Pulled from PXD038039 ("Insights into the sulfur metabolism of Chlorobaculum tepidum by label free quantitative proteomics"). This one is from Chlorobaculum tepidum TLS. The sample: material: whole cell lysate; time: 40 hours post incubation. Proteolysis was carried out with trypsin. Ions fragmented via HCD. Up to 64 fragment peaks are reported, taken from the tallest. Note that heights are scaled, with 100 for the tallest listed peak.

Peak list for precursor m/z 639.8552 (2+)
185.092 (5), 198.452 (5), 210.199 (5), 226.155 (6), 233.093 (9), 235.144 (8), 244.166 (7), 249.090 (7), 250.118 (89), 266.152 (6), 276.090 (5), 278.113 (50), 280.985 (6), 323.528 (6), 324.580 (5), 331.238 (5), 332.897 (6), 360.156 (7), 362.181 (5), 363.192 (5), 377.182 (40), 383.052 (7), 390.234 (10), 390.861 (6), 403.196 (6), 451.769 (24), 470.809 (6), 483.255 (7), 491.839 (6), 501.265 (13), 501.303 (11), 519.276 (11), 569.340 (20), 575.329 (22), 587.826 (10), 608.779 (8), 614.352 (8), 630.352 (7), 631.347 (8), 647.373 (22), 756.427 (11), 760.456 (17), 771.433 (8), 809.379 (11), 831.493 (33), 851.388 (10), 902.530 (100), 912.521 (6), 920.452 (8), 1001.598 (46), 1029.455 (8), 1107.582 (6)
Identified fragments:
250.118  a2+
278.113  b2+
360.156  b3-NH3+
377.182  b3+
390.234  y4+
451.769  y9++
501.265  y5-H2O+
501.303  y10++
519.276  y5+
631.347  precursor-NH3++
647.373  y6+
760.456  y7+
831.493  y8+
902.530  y9+
1001.598  y10+
Interpretation: NYVAAIKESGVK (very high)
Modifications: none; Elemental formula: C57H95N15O18; Theoretical neutral mass: 1277.6980 Da; Intensity explained: 63%; Bond coverage: 7 of 11; Source protein: NmrA-like domain-containing protein (CT1084, Q8KDG6); Taxon: Chlorobaculum tepidum; Order not shown by the fragments: N1-Y2, S9-K12